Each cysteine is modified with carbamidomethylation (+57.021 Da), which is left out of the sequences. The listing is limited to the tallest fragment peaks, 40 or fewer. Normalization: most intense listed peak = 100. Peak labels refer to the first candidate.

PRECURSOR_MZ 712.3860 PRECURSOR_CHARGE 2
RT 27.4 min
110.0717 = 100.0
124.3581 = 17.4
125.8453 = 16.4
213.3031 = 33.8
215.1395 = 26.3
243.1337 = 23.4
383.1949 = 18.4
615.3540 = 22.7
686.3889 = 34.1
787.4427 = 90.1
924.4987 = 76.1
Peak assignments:
* 110.0717 = imm H
* 215.1395 = a2
* 243.1337 = b2
* 383.1949 = b4-H2O
* 615.3540 = y5
* 686.3889 = y6
* 787.4427 = y7
* 924.4987 = y8
Proposed peptide: LEGTVHTAAQQIR
Estimated confidence: 90%
Not ruled out: none found
Chemical formula: C60H102N20O20 | Calculated monoisotopic mass: 1422.7579 Da | Explained intensity: 85% | Cleavages seen: 5 of 12

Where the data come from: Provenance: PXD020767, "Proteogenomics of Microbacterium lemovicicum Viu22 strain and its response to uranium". Source organism: Microbacterium sp. LEw-1055. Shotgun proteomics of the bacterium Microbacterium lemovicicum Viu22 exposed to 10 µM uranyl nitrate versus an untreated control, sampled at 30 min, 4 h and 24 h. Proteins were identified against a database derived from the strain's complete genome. The proteins underwent trypsin digestion. The mass spectrometer used for acquisition was Q Exactive HF.